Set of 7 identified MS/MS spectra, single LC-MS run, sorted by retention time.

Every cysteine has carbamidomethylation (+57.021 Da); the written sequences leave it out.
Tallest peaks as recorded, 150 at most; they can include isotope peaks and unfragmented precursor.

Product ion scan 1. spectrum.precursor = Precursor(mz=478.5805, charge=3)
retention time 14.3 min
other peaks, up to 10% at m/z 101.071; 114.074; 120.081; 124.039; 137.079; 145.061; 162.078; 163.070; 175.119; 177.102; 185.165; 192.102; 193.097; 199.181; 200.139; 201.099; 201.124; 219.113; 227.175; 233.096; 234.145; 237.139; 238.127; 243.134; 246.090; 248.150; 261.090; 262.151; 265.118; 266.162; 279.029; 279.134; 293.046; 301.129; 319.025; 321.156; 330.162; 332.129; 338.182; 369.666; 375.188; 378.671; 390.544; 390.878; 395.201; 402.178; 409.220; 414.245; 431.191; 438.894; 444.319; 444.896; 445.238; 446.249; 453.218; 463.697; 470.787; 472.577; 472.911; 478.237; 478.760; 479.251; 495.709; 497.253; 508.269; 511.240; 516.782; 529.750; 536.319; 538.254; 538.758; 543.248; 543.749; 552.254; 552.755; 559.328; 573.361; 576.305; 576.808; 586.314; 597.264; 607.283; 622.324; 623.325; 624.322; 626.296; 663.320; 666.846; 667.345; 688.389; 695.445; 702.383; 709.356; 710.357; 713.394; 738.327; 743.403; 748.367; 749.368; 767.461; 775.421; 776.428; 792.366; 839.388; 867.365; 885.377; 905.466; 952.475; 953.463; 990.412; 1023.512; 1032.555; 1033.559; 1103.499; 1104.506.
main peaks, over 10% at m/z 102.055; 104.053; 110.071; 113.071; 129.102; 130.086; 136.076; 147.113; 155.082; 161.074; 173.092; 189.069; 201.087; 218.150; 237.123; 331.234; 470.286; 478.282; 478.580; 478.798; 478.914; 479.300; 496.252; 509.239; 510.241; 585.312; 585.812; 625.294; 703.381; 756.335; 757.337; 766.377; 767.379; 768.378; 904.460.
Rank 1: TYHKESDELIAK
How sure: confident
Calculated monoisotopic mass: 1432.7198 Da
Mass error: -0.1 ppm
Peaks accounted for: imm E (102.055) | imm H (110.071) | y(1)-18 (129.102) | y(1)-17 (130.086) | imm Y (136.076) | imm Y isotope (137.079) | y(1) (147.113) | y(2)-18 (200.139) | y(2)-17 (201.124) | y(2) (218.150) | a(2) (237.123) | a(2) isotope (238.127) | b(2) (265.118) | b(5)-18^2+ (321.156) | b(5)^2+ (330.162) | y(3) (331.234) | y(10)^3+ (390.544) | y(10)^3+ isotope (390.878) | internal HKE (395.201) | b(3) (402.178) | b(7)^2+ (431.191) | y(4) (444.319) | y(11)^3+ (444.896) | prec-18^3+ (472.577) | prec-18^3+ isotope (472.911) | prec^3+ (478.580) | prec^3+ isotope (478.914) | prec^3+ 2nd isotope (479.251) | b(8)^2+ (495.709) | y(9)-17^2+ (508.269) | y(9)^2+ (516.782) | b(9)-18^2+ (543.248) | b(9)-18^2+ isotope (543.749) | b(9)^2+ (552.254) | b(9)^2+ isotope (552.755) | y(5) (573.361) | y(10)-18^2+ (576.305) | y(10)-18^2+ isotope (576.808) | y(10)^2+ (585.312) | y(10)^2+ isotope (585.812) | y(10)^2+ 2nd isotope (586.314) | y(11)^2+ (666.846) | y(11)^2+ isotope (667.345) | y(6) (688.389) | y(7) (775.421) | y(7) isotope (776.428) | y(8) (904.460) | y(8) isotope (905.466) | b(8) (990.412) | y(9) (1032.555) | y(9) isotope (1033.559) | b(9) (1103.499) | b(9) isotope (1104.506)

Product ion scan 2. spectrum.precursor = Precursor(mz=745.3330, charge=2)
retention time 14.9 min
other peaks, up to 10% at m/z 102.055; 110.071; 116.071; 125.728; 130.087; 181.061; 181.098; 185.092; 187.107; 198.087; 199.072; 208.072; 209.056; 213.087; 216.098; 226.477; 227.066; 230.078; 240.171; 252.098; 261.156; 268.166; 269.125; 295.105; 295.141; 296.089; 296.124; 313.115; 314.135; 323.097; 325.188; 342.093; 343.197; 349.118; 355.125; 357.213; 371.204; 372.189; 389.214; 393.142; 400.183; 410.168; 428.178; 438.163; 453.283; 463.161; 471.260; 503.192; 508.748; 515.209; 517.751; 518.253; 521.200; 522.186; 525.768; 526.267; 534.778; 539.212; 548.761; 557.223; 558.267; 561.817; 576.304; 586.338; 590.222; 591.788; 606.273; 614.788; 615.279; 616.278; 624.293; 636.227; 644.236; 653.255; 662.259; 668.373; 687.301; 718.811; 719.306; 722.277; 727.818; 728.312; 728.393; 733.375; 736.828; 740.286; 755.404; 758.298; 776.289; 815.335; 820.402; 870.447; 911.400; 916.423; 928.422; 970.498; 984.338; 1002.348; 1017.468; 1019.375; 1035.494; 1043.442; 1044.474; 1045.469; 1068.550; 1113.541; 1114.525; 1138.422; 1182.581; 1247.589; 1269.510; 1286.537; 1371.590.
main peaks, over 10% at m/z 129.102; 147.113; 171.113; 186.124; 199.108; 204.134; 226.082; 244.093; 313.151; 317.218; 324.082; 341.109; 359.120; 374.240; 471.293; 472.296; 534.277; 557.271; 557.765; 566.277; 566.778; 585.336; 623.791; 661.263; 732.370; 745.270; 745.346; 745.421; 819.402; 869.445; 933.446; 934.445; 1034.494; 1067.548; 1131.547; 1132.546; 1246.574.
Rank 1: ENDPTNSM(ox)NPGIGK
How sure: confident
Calculated monoisotopic mass: 1488.6515 Da
Mass error: -0.0 ppm
Peaks accounted for: a(1) (102.055) | y(1)-18 (129.102) | y(1)-17 (130.087) | y(1) (147.113) | internal GI (171.113) | internal PT-18 (181.098) | internal DP-28 (185.092) | y(2)-18 (186.124) | y(2)-17 (187.107) | internal PT (199.108) | y(2) (204.134) | internal DP (213.087) | a(2) (216.098) | b(2)-18 (226.082) | b(2)-17 (227.066) | internal ND (230.078) | b(2) (244.093) | internal PGI (268.166) | internal NPG (269.125) | internal PTN-18 (295.141) | internal DPT-18 (296.124) | internal PTN (313.151) | internal DPT (314.135) | y(3) (317.218) | internal PGIG (325.188) | b(3)-18 (341.109) | b(3)-17 (342.093) | internal NSM(ox) (349.118) | y(4)-17 (357.213) | b(3) (359.120) | y(4) (374.240) | internal PTNS (400.183) | internal NDPT (428.178) | b(4)-18 (438.163) | internal NSM(ox)N (463.161) | y(5) (471.293) | y(5) isotope (472.296) | y(10)-18^2+ (508.748) | y(10)^2+ (517.751) | y(10)^2+ isotope (518.253) | y(11)-64^2+ (534.277) | y(11)-64^2+ isotope (534.778) | b(5)-18 (539.212) | b(5) (557.223) | y(11)-18^2+ (557.271) | y(11)-17^2+ (557.765) | y(11)-17^2+ isotope (558.267) | y(11)^2+ (566.277) | y(11)^2+ isotope (566.778) | y(6) (585.336) | y(6) isotope (586.338) | y(12)-64^2+ (591.788) | y(12)-18^2+ (614.788) | y(12)-17^2+ (615.279) | y(12)^2+ (623.791) | y(12)^2+ isotope (624.293) | b(6)-18 (653.255) | internal PTNSM(ox)N (661.263) | y(7)-64 (668.373) | y(7) (732.370) | y(7) isotope (733.375) | b(7)-18 (740.286) | y(8)-64 (755.404) | b(7) (758.298) | y(8) (819.402) | y(8) isotope (820.402) | y(9)-64 (869.445) | y(9)-64 isotope (870.447) | y(9)-17 (916.423) | y(9) (933.446) | y(9) isotope (934.445) | y(10)-64 (970.498) | b(9)-17 (1002.348) | y(10)-17 (1017.468) | b(9) (1019.375) | y(10) (1034.494) | y(10) isotope (1035.494) | y(11)-64 (1067.548) | y(11)-64 isotope (1068.550) | y(11)-18 (1113.541) | y(11)-17 (1114.525) | y(11) (1131.547) | y(11) isotope (1132.546) | y(12)-64 (1182.581) | y(12) (1246.574) | b(12)-17 (1269.510) | b(12) (1286.537)

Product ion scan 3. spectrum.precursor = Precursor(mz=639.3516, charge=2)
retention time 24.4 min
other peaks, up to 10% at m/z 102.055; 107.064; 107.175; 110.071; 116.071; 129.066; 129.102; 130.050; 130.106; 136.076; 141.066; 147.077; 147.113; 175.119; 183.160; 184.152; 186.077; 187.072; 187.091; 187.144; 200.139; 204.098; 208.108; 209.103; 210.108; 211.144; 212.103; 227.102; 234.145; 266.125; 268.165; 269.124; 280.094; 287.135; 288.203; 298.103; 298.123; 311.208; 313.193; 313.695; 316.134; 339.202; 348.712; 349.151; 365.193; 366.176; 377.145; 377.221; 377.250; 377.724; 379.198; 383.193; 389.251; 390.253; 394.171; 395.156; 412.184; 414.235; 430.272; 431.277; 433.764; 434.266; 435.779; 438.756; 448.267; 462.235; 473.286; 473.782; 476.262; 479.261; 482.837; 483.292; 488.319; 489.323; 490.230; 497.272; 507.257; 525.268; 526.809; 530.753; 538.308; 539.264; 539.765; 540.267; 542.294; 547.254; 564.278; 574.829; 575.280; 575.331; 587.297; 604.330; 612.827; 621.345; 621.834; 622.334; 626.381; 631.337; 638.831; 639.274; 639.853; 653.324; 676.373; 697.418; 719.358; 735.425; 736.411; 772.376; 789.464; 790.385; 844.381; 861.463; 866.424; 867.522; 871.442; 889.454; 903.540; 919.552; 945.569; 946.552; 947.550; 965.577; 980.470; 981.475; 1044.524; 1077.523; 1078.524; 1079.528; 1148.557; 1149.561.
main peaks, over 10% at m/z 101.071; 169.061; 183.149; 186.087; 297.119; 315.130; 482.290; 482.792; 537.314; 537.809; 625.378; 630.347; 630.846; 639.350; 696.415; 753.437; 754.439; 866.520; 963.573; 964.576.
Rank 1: EGQPIGAHVTLR
How sure: confident
Calculated monoisotopic mass: 1276.6888 Da
Mass error: -0.1 ppm
Peaks accounted for: imm Q (101.071) | a(1) (102.055) | imm H (110.071) | internal GA (129.066) | b(2)-18 (169.061) | y(1) (175.119) | internal PI-28 (183.149) | internal PI-28 isotope (184.152) | internal GQ (186.087) | b(2) (187.072) | internal GQ isotope (187.091) | internal AH (209.103) | internal PI (211.144) | internal GAH (266.125) | internal PIG (268.165) | a(3) (287.135) | y(2) (288.203) | b(3)-18 (297.119) | b(3)-17 (298.103) | b(3)-18 isotope (298.123) | b(3) (315.130) | b(3) isotope (316.134) | internal QPI (339.202) | y(6)^2+ (348.712) | internal GAHV (365.193) | y(7)^2+ (377.221) | y(7)^2+ isotope (377.724) | y(3) (389.251) | y(3) isotope (390.253) | b(4)-18 (394.171) | b(4)-17 (395.156) | b(4) (412.184) | y(8)^2+ (433.764) | y(8)^2+ isotope (434.266) | y(9)-18^2+ (473.286) | internal PIGAH (476.262) | y(9)^2+ (482.290) | y(9)^2+ isotope (482.792) | y(9)^2+ 2nd isotope (483.292) | y(4) (488.319) | y(4) isotope (489.323) | a(5) (497.272) | b(5)-18 (507.257) | b(5) (525.268) | y(10)-18^2+ (537.314) | y(10)-17^2+ (537.809) | y(10)-17^2+ isotope (538.308) | b(6)-18 (564.278) | y(11)^2+ (574.829) | internal PIGAHV (575.331) | y(5) (625.378) | y(5) isotope (626.381) | prec-18^2+ (630.347) | prec-18^2+ isotope (630.846) | prec^2+ (639.350) | prec^2+ isotope (639.853) | b(7) (653.324) | y(6) (696.415) | y(6) isotope (697.418) | y(7)-18 (735.425) | y(7)-17 (736.411) | y(7) (753.437) | y(7) isotope (754.439) | b(8)-18 (772.376) | b(8) (790.385) | a(9) (861.463) | y(8) (866.520) | y(8) isotope (867.522) | b(9)-18 (871.442) | b(9) (889.454) | y(9)-18 (945.569) | y(9)-17 (946.552) | y(9)-17 isotope (947.550) | y(9) (963.573) | y(9) isotope (964.576) | y(9) 2nd isotope (965.577)

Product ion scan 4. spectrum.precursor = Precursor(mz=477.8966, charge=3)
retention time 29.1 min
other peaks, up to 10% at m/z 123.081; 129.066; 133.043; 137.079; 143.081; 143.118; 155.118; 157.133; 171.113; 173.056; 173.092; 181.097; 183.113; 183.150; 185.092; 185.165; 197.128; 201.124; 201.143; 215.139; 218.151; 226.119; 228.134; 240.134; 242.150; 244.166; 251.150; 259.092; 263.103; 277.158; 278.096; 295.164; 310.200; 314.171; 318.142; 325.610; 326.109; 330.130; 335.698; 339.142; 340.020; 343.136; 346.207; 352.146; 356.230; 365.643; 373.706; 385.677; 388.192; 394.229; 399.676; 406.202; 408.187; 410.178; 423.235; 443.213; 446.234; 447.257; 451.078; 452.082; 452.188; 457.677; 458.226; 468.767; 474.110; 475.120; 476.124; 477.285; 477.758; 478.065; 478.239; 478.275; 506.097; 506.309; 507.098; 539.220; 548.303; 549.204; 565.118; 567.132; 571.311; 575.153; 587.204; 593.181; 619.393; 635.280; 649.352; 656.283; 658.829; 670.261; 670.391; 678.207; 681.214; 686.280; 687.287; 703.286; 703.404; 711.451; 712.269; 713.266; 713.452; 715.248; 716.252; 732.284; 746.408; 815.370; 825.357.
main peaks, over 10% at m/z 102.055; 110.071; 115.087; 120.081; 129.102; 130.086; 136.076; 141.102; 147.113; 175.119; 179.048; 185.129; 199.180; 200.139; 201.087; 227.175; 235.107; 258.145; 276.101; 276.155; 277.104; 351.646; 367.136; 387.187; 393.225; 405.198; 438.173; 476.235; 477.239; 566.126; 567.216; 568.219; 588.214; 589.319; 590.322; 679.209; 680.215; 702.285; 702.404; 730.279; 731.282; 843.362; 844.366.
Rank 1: DGGHAEYLLAEEK
How sure: confident
Calculated monoisotopic mass: 1430.6678 Da
Mass error: +0.1 ppm
Peaks accounted for: imm E (102.055) | imm H (110.071) | y(1)-18 (129.102) | y(1)-17 (130.086) | imm Y (136.076) | imm Y isotope (137.079) | y(1) (147.113) | internal LA-28 (157.133) | b(2) (173.056) | internal AE-28 (173.092) | internal LA (185.129) | internal LL-28 (199.180) | internal AE (201.087) | internal LL (227.175) | y(2)-18 (258.145) | internal EE (259.092) | y(2) (276.155) | y(2) isotope (277.158) | y(5)^2+ (295.164) | internal LAE (314.171) | internal AEE (330.130) | a(4) (339.142) | b(7)^2+ (365.643) | b(4) (367.136) | y(3)-18 (387.187) | y(3)-18 isotope (388.192) | y(3) (405.198) | y(3) isotope (406.202) | a(5) (410.178) | b(5) (438.173) | internal LAEE (443.213) | y(4)-18 (458.226) | y(4) (476.235) | y(4) isotope (477.239) | a(6) (539.220) | b(6)-18 (549.204) | b(6) (567.216) | b(6) isotope (568.219) | y(5)-18 (571.311) | y(5) (589.319) | y(5) isotope (590.322) | y(12)^2+ (658.829) | a(7) (702.285) | y(6) (702.404) | a(7) isotope (703.286) | y(6) isotope (703.404) | b(7)-18 (712.269) | b(7)-18 isotope (713.266) | b(7) (730.279) | b(7) isotope (731.282) | b(7) 2nd isotope (732.284) | a(8) (815.370) | b(8)-18 (825.357) | b(8) (843.362) | b(8) isotope (844.366)

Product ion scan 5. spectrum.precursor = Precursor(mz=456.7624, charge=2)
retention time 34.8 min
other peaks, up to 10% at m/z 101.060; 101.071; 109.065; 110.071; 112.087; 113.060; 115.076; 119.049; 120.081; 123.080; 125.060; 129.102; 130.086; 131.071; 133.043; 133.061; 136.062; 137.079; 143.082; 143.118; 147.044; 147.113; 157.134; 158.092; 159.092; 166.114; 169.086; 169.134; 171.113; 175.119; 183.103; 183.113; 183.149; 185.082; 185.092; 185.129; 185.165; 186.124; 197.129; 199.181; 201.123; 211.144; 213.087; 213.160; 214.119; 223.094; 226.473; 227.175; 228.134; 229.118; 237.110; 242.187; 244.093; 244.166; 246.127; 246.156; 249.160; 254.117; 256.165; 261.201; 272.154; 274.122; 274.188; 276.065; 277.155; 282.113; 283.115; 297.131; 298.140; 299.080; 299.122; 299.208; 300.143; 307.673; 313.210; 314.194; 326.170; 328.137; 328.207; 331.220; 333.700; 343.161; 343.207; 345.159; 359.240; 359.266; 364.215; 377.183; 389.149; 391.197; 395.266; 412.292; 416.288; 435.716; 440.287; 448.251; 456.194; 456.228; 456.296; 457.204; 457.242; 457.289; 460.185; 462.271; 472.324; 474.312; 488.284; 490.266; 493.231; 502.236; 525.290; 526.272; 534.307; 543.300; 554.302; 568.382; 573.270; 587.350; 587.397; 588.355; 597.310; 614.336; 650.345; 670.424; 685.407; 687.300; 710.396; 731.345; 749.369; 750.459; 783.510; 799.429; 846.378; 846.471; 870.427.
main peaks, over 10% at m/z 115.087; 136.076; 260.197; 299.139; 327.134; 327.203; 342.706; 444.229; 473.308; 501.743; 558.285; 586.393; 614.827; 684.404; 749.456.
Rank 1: LDPDLLAR
How sure: probable
Calculated monoisotopic mass: 911.5076 Da
Mass error: +2.9 ppm
Peaks accounted for: imm R-17 (112.087) | y(1)-17 (158.092) | y(1) (175.119) | a(2) (201.123) | b(2) (229.118) | y(2) (246.156) | b(3) (326.170) | y(6)-18^2+ (333.700) | y(6)^2+ (342.706) | y(6)^2+ isotope (343.207) | y(3) (359.240) | prec-17^2+ (448.251) | y(4) (472.324) | y(5) (587.350) | y(5) isotope (588.355) | y(6) (684.404) | y(6) isotope (685.407) | y(7) (799.429)

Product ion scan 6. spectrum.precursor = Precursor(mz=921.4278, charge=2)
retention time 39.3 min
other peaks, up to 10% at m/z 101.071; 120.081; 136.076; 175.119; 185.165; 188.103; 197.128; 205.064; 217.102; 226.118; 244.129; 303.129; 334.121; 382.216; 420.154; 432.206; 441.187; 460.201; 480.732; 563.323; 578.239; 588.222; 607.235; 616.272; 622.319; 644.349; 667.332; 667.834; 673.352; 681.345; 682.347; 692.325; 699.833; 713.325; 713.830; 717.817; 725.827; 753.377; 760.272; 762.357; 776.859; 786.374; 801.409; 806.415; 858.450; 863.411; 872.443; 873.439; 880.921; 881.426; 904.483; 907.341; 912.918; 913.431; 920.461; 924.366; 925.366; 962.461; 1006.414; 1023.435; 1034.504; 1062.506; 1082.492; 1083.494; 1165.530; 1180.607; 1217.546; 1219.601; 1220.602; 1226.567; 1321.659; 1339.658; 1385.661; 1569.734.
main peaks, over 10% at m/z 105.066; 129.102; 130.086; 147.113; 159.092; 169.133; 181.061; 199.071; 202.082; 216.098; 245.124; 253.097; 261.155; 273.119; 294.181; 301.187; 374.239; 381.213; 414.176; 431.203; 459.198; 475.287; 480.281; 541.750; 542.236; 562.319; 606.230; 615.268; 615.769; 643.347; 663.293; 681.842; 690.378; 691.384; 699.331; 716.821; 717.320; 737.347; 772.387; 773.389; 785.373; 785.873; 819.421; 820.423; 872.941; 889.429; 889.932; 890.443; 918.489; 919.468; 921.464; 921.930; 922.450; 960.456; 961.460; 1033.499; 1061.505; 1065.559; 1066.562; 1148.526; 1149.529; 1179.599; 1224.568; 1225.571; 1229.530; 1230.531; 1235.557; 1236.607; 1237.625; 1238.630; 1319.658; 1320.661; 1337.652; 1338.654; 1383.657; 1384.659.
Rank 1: SGGAWM(ox)GNFVEQSTLNK
How sure: confident
Calculated monoisotopic mass: 1840.8414 Da
Mass error: -0.2 ppm
Peaks accounted for: imm Q (101.071) | imm F (120.081) | y(1)-18 (129.102) | y(1)-17 (130.086) | y(1) (147.113) | imm W (159.092) | b(3) (202.082) | y(2)-17 (244.129) | a(4) (245.124) | y(2) (261.155) | b(4) (273.119) | y(3) (374.239) | a(5) (431.203) | a(5) isotope (432.206) | b(5)-18 (441.187) | b(5) (459.198) | b(5) isotope (460.201) | y(4) (475.287) | b(6)-64 (542.236) | y(5) (562.319) | y(5) isotope (563.323) | a(6) (578.239) | b(6)-18 (588.222) | b(6) (606.230) | b(6) isotope (607.235) | y(6)-17 (673.352) | y(6) (690.378) | y(6) isotope (691.384) | y(12)^2+ (692.325) | y(13)-64^2+ (753.377) | b(8)-17 (760.272) | y(13)-17^2+ (776.859) | y(13)^2+ (785.373) | y(13)^2+ isotope (785.873) | y(13)^2+ 2nd isotope (786.374) | y(7)-18 (801.409) | y(7) (819.421) | y(7) isotope (820.423) | prec-64^2+ (889.429) | prec-64^2+ isotope (889.932) | b(9)-17 (907.341) | prec-17^2+ (912.918) | y(8) (918.489) | b(9) (924.366) | b(9) isotope (925.366) | b(10)-17 (1006.414) | b(10) (1023.435) | y(9) (1065.559) | y(9) isotope (1066.562) | y(10) (1179.599) | y(10) isotope (1180.607) | y(11)-17 (1219.601) | y(11)-17 isotope (1220.602) | y(12)-64 (1319.658) | y(12)-64 isotope (1320.661) | y(12)-64 2nd isotope (1321.659) | y(12) (1383.657) | y(12) isotope (1384.659) | y(12) 2nd isotope (1385.661) | y(13) (1569.734)

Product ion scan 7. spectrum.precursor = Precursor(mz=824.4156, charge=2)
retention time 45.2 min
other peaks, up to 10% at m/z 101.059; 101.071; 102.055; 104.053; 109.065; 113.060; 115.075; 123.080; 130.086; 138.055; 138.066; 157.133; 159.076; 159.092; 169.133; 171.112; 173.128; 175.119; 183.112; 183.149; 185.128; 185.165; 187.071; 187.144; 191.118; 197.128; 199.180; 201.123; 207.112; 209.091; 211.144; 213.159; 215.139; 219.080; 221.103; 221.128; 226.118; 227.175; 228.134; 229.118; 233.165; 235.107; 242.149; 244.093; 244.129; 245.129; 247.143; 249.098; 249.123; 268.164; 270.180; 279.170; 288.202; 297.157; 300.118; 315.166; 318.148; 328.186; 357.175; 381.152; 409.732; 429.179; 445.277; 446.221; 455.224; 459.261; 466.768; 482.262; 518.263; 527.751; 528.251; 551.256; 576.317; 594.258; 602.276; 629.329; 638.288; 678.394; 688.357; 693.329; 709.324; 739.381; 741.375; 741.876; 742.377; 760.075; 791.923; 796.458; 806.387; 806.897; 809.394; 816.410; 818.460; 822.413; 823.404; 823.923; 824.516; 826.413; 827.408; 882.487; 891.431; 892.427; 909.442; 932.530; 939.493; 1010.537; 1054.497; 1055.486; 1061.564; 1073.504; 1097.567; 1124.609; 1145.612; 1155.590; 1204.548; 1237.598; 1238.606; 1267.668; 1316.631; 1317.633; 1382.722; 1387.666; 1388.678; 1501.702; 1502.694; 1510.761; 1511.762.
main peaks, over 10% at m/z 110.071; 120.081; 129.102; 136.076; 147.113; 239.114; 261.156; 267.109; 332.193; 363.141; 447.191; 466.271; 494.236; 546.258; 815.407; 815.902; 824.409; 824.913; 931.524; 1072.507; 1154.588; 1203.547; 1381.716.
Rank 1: HENLGSALSYMLANK
How sure: probable
Calculated monoisotopic mass: 1646.8086 Da
Mass error: +4.9 ppm
Peaks accounted for: imm E (102.055) | imm M (104.053) | imm H (110.071) | y(1)-18 (129.102) | y(1)-17 (130.086) | imm Y (136.076) | y(1) (147.113) | internal AL-28 (157.133) | internal SA (159.076) | internal LG (171.112) | internal LS-28 (173.128) | internal LS-18 (183.112) | internal AL (185.128) | internal LS (201.123) | internal NL (228.134) | a(2) (239.114) | internal EN (244.093) | y(2)-17 (244.129) | b(2)-18 (249.098) | y(2) (261.156) | b(2) (267.109) | y(3)-17 (315.166) | y(3) (332.193) | internal ENL (357.175) | b(3)-18 (363.141) | b(3) (381.152) | y(4) (445.277) | b(9)-18^2+ (446.221) | b(9)^2+ (455.224) | b(4) (494.236) | b(10)-18^2+ (527.751) | b(10)-18^2+ isotope (528.251) | b(5) (551.256) | y(5) (576.317) | b(11)^2+ (602.276) | b(6) (638.288) | b(7) (709.324) | y(6) (739.381) | prec-18^2+ (815.407) | prec-17^2+ (815.902) | prec-17^2+ isotope (816.410) | b(8) (822.413) | prec^2+ (824.409) | prec^2+ isotope (824.913) | y(7) (826.413) | b(9)-18 (891.431) | b(9)-18 isotope (892.427) | b(9) (909.442) | y(8) (939.493) | y(9) (1010.537) | b(10)-18 (1054.497) | b(10)-17 (1055.486) | b(10) (1072.507) | b(10) isotope (1073.504) | y(10) (1097.567) | y(11) (1154.588) | y(11) isotope (1155.590) | b(11) (1203.547) | b(11) isotope (1204.548) | y(12) (1267.668) | b(12) (1316.631) | b(12) isotope (1317.633) | y(13) (1381.716) | y(13) isotope (1382.722) | b(13) (1387.666) | b(13) isotope (1388.678) | b(14) (1501.702) | b(14) isotope (1502.694) | y(14) (1510.761) | y(14) isotope (1511.762)

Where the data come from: Proteolysis was carried out with trypsin. Instrument: Orbitrap Exploris 480; fragmentation: HCD.